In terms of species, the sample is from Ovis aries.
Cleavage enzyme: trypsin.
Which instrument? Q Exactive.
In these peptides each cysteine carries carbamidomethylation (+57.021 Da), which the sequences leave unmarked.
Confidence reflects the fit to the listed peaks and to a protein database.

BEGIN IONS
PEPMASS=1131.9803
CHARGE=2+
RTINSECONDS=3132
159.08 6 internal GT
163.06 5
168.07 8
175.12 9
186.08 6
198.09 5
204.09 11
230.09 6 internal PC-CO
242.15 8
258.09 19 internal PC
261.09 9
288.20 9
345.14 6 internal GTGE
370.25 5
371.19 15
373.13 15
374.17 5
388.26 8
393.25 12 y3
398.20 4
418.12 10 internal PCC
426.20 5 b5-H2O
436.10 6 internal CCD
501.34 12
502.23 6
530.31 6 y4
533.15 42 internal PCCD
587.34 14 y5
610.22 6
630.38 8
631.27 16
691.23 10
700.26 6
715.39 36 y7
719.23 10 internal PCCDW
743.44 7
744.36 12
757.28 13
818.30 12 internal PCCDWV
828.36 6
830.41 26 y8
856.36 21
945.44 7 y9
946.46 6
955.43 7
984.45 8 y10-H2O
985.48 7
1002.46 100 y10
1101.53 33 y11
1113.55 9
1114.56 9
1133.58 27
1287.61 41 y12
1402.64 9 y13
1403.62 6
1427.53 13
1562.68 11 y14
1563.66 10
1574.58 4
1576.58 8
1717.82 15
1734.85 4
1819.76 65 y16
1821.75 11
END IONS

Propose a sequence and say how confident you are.
- VGTGEPCCDWVGDDGAGHFVK (almost certain)

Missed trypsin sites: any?
Missed cleavages: none.

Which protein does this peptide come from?
6-phosphogluconate dehydrogenase, decarboxylating (PGD, P00349), residues 164 to 184; it is shared, with other genes numbering 1.